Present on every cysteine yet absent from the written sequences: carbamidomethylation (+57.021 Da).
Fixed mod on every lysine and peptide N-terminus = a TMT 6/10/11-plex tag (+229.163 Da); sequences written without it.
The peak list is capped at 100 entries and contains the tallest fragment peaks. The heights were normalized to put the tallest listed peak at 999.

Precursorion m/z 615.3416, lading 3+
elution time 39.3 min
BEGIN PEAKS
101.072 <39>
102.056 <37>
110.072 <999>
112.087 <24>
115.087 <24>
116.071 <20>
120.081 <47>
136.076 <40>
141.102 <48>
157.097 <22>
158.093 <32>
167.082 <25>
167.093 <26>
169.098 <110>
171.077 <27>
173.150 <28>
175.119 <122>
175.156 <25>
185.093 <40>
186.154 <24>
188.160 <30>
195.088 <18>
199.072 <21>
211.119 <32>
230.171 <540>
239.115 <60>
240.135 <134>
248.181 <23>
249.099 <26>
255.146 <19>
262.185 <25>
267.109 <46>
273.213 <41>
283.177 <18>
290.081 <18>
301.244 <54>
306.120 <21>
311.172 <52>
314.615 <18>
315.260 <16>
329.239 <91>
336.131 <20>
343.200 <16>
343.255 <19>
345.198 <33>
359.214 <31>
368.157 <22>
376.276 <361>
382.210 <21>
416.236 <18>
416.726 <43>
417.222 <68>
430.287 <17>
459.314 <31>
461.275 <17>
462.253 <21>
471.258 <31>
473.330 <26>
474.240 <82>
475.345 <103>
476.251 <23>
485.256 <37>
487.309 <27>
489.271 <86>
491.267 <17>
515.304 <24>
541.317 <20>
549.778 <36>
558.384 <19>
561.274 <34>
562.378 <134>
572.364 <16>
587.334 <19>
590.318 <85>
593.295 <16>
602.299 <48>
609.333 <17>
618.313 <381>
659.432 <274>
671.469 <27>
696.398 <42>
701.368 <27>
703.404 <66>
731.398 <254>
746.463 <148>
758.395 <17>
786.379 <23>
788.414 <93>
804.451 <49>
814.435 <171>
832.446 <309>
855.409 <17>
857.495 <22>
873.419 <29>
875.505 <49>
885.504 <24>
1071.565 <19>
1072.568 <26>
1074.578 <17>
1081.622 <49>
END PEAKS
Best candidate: VCEITHESPSVK
Posterior probability: 99%
Monoisotopic mass: 1842.9915 Da; Matched intensity: 69%; Bond coverage: 11 of 11; Protein's organism: Mus musculus; Measured neutral mass: 1843.003 Da; Residues the ladder does not order: none
Marked peaks:
- 110.072: H immonium
- 230.171: tag ion
- 618.313: b3
- 376.276: y1
- 832.446: b5
- 659.432: y4
- 731.398: b4
- 814.435: b5-H2O
- 746.463: y5
- 562.378: y3
- 475.345: y2
- 329.239: b1
- 489.271: b2
- 590.318: a3
- 703.404: a4
- 239.115: int. TH
- 301.244: a1
- 875.505: y6
- 804.451: a5
- 267.109: int. HE
- 185.093: int. SP
- 485.256: b6²⁺
- 102.056: E immonium
- 549.778: b7²⁺
- 211.119: int. TH-CO
- 471.258: b2-H2O
- 249.099: int. HE-H2O
- 167.082: int. SP-H2O
- 476.251: b6-H2O²⁺
- 368.157: int. THE
- 157.097: int. SP-CO
- 857.495: y6-H2O
- 290.081: int. CE
- 758.395: y11²⁺
- 609.333: parent-H2O³⁺
- 461.275: a2
- 593.295: b8²⁺

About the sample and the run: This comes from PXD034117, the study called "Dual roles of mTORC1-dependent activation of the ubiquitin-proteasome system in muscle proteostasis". Sample: Mus musculus. Conditions of this sample: material: skeletal muscle. Digestion enzyme: trypsin. Run on Q Exactive HF.